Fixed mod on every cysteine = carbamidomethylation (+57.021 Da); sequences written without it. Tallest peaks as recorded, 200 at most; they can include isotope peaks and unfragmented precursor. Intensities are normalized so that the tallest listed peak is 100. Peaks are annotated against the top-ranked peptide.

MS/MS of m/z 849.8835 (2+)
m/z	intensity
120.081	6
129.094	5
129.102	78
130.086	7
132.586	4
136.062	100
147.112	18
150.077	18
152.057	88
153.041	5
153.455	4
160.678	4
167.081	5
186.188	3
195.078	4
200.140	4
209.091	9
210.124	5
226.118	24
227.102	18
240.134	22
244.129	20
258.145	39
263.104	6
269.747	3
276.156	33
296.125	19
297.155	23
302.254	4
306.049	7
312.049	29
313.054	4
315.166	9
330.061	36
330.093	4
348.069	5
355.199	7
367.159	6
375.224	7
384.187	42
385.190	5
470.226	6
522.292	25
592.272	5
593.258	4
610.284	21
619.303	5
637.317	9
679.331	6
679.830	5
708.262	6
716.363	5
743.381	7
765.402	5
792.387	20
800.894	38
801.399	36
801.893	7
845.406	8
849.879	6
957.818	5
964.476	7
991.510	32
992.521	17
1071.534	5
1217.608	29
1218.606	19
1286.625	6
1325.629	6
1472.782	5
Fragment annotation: 120.081 -> imm(F), 129.102 -> y1-18, 130.086 -> y1-17, 147.112 -> y1, 200.140 -> int KA, 226.118 -> b2-18, 227.102 -> b2-17, 244.129 -> b2, 258.145 -> y2-18, 263.104 -> int DF, 276.156 -> y2, 297.155 -> b3-18, 315.166 -> b3, 355.199 -> int PEK, 375.224 -> y3, 384.187 -> b4-98, 385.190 -> b4-98 isotope, 470.226 -> int PEKD, 522.292 -> y4, 610.284 -> b6-98, 619.303 -> y5-18, 637.317 -> y5, 679.331 -> y12-98^2, 679.830 -> y12-98^2 isotope, 708.262 -> b6, 716.363 -> int PEKDFV, 743.381 -> y13-98^2, 800.894 -> precursor-98^2, 801.399 -> precursor-98^2 isotope, 849.879 -> precursor^2, 964.476 -> b9-98, 991.510 -> y8, 992.521 -> y8 isotope, 1217.608 -> y10, 1218.606 -> y10 isotope, 1286.625 -> y11-98, 1325.629 -> b12-98
Peptide call: DKAS(ph)PEPEKDFVEK, 0.99
Molecular formula: C71H112N17O29P
Precursor error: -1.5 ppm
Matched intensity: 58%
Bond coverage: 9 of 13
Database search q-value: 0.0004
Protein match: Protein kinase C binding protein 1 (Zmynd8, Q80Y82)
Protein positions: 691-704
Taxon: Mus musculus

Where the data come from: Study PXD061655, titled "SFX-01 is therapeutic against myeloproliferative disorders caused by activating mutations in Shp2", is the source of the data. Organism(s): Mus musculus. Experimental condition: material: CD11b+ myeloid bone marrow cells; genotype: Ptpn11 D61G heterozygous; time: 2 h; medium: serum-free medium; extract: TiO2-enriched phosphopeptides. The digest was prepared with trypsin. MS/MS acquired on Q Exactive.